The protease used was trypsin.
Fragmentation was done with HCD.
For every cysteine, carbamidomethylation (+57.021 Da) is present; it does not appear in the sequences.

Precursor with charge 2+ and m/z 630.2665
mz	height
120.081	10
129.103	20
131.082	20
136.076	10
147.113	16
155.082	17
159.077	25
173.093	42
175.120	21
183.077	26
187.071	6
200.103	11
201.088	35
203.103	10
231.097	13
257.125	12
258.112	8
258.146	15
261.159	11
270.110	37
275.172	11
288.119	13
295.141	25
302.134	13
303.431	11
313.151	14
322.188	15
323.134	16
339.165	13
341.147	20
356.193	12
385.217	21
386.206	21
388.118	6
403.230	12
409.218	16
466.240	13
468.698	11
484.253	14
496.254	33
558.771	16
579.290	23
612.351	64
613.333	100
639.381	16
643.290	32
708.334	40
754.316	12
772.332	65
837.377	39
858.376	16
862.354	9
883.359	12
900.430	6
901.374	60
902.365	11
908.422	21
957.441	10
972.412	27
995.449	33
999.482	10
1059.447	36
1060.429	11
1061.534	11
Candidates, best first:
1. EASAEEM(ox)SSFR (prob. 0.99)
Formula: C50H78N14O22S
Calculated monoisotopic mass: 1258.5136 Da
Precursor error: +3.9 ppm
Backbone bonds with an ion: 9 of 10
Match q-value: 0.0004
From protein: Adenylyltransferase and sulfurtransferase UBA4 (UBA4, A0A2B4SD86)
Observed mass: 1258.518 Da
Cleavage: one end was not made by the enzyme
Peaks accounted for:
175.120 → y1
322.188 → y2
409.218 → y3
496.254 → y4
643.290 → y5
772.332 → y6
901.374 → y7
972.412 → y8
1059.447 → y9
201.088 → b2
288.119 → b3
579.290 → y5-CH4SO
708.334 → y6-CH4SO
754.316 → y6-H2O
837.377 → y7-CH4SO
883.359 → y7-H2O
995.449 → y9-CH4SO
183.077 → b2-H2O
270.110 → b3-H2O
341.147 → b4-H2O
173.093 → a2
120.081 → Imm-F